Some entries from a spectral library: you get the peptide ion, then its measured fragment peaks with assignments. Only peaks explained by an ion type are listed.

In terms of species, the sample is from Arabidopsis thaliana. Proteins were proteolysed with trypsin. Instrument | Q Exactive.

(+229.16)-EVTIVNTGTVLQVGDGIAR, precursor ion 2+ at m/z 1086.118
[158.092,73] = y1-NH3+
[171.113,29] = internal-GI
[175.119,266] = y1+
[201.124,32] = internal-VT
[216.098,34] = internal-NT
[229.129,103] = y2-NH3+
[230.170,455] = cleaved tag
[242.150,51] = internal-LQ
[246.156,44] = y2+
[297.156,31] = internal-VNT-H2O
[315.166,33] = internal-VNT
[331.218,343] = a1+
[359.213,832] = b1+
[399.237,42] = y4-NH3+
[416.262,999] = y4+
[430.286,176] = a2+
[458.281,371] = b2+
[531.290,29] = y5+
[531.334,92] = a3+
[541.319,144] = b3-H2O+
[559.329,705] = b3+
[571.284,38] = y6-NH3+
[588.311,68] = y6+
[644.418,114] = a4+
[654.403,94] = b4-H2O+
[672.413,373] = b4+
[687.375,53] = y7+
[743.490,30] = a5+
[771.481,203] = b5+
[798.412,29] = y8-NH3+
[815.432,42] = y8+
[885.523,128] = b6+
[928.521,72] = y9+
[1027.586,38] = y10+
[1126.628,41] = b9-H2O+
[1128.636,35] = y11+
[1144.642,60] = b9+
[1185.663,59] = y12+
[1186.661,70] = y12+ isotope
[1243.704,36] = b10+
[1286.710,87] = y13+
[1383.727,54] = y14-NH3+
[1400.751,161] = y14+
[1499.818,174] = y15+
[1612.900,63] = y16+
[1713.947,85] = y17+
Est. probability: 0.99